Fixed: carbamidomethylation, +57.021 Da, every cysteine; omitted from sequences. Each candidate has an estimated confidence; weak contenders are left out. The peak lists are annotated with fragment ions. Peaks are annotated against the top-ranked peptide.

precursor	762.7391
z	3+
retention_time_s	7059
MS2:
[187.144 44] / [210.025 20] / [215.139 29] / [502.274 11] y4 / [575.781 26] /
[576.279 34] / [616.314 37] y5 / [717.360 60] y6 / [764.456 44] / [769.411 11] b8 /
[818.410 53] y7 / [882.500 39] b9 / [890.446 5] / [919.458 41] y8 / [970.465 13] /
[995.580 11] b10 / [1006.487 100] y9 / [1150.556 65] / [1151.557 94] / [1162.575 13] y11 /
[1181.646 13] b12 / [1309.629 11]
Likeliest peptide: LKAGDQVGIIEGVSTTTNAQQR
Certainty: near certain, 99%
Monoisotopic mass: 2285.1975 Da
Mass error: -0.9 ppm
Bonds covered: 11 of 21
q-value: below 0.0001
Protein's organism: Pseudomonas putida
Order not shown by the fragments: L1-G8, A19-R22

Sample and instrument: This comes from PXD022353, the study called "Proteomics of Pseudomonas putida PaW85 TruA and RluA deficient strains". The sample material stems from Pseudomonas putida KT2440. Experimental condition: strain: PaW85 (KT2440 isogenic); material: whole cells; genotype: wild type; medium: M9 glucose + casamino acids; time: mid-log phase. Cleavage enzyme: trypsin. Measurements were performed with LTQ Orbitrap XL as the instrument.